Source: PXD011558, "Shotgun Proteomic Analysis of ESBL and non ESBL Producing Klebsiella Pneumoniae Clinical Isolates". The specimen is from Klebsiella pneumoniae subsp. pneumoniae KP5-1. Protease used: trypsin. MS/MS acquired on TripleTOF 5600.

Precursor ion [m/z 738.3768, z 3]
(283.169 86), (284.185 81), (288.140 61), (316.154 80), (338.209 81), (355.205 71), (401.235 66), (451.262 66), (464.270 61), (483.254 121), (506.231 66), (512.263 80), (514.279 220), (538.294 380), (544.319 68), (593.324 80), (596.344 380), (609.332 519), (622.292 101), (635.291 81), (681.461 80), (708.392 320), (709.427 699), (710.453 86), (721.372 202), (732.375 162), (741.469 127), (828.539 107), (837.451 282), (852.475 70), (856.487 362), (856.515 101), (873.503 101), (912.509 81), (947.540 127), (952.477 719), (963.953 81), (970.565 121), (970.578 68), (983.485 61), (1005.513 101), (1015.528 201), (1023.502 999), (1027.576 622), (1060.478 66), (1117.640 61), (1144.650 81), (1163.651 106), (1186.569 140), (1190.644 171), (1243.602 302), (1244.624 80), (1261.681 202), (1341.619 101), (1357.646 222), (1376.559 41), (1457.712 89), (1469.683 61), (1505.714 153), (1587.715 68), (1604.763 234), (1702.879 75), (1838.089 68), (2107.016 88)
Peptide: RQPTLLFNGYADEVASLYR
Confidence in the match: 0.99
Precursor mass error: -8.6 ppm
Share of listed intensity explained: 69%
Cleavages seen: 13 of 18
Neutral mass: 2212.109 Da
Fragment ions: 451.262: y3 | 538.294: y4 | 609.332: y5 | 708.392: y6 | 837.451: y7 | 952.477: y8 | 1023.502: y9 | 512.263: y9++ | 1186.569: y10 | 1243.602: y11 | 622.292: y11++ | 1357.646: y12 | 483.254: b4 | 596.344: b5 | 709.427: b6 | 355.205: b6++ | 856.515: b7 | 970.565: b8 | 1027.576: b9 | 514.279: b9++ | 1190.644: b10 | 1261.681: b11 | 1505.714: b13 | 1604.763: b14 | 1005.513: y9-H2O | 1244.624: b11-NH3 | 1587.715: b14-NH3 | 732.375: precursor-H2O+++